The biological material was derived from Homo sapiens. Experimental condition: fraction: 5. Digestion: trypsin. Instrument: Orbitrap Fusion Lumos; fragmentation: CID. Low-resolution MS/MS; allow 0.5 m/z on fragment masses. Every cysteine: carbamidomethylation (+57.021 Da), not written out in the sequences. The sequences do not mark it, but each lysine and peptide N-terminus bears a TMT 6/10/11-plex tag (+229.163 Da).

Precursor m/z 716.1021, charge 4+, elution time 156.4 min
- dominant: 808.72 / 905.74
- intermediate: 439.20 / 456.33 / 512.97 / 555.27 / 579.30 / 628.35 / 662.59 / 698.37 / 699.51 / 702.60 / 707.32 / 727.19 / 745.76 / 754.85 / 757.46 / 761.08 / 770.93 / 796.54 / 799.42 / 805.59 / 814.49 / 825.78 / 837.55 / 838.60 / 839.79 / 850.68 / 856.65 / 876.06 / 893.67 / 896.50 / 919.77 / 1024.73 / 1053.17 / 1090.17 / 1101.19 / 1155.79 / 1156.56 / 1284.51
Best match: GVEIEGPLSTETNWDIAHMISGFE (90%)
Modifications: only the fixed ones | Formula: C124[13C]4H194N29[15N]O42S | Calculated mass: 2860.3792 Da | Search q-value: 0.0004 | Taxon: Homo sapiens
Assigned peaks: 439.20 y4, 628.35 b4, 757.46 b5, 761.08 y13²⁺, 796.54 b6-H2O, 814.49 b6, 825.78 y14²⁺, 876.06 y15²⁺, 919.77 y16²⁺, 1024.73 y18²⁺ or b8, 1053.17 y19²⁺, 1090.17 b18²⁺, 1155.79 b19²⁺, 1284.51 b22²⁺